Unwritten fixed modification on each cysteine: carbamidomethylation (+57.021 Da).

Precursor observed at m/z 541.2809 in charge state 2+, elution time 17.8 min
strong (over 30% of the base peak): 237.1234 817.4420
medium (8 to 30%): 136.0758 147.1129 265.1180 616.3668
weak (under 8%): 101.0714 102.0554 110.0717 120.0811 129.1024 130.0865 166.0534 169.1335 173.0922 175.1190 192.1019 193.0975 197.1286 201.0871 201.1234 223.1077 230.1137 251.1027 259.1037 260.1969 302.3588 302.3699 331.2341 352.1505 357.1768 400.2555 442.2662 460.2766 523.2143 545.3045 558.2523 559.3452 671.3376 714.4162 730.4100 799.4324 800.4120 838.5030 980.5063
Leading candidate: TYSNGVEALK (confident, 99%)
Elemental formula: C47H76N12O17
Mass error: +1.9 ppm
Observed mass: 1080.547 Da
Residues whose order the peaks leave open: none
Explained peaks:
237.1234,a_2
817.4420,y_8
136.0758,imm Y
265.1180,b_2
147.1129,y_1
616.3668,y_6
730.4100,y_7
460.2766,y_4
331.2341,y_3
129.1024,y_1-18
130.0865,y_1-17
173.0922,internal EA-28
800.4120,y_8-17
980.5063,y_9
260.1969,y_2
523.2143,b_5
102.0554,imm E
201.0871,internal EA
259.1037,internal SNG
223.1077,internal YS-28
559.3452,y_5
357.1768,internal GVEA
799.4324,y_8-18
251.1027,internal YS
352.1505,b_3
442.2662,y_4-18

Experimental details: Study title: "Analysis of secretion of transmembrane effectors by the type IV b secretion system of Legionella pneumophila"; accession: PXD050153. The sample is from Legionella pneumophila. Protease: trypsin. MS/MS on Q Exactive, fragmentation by HCD.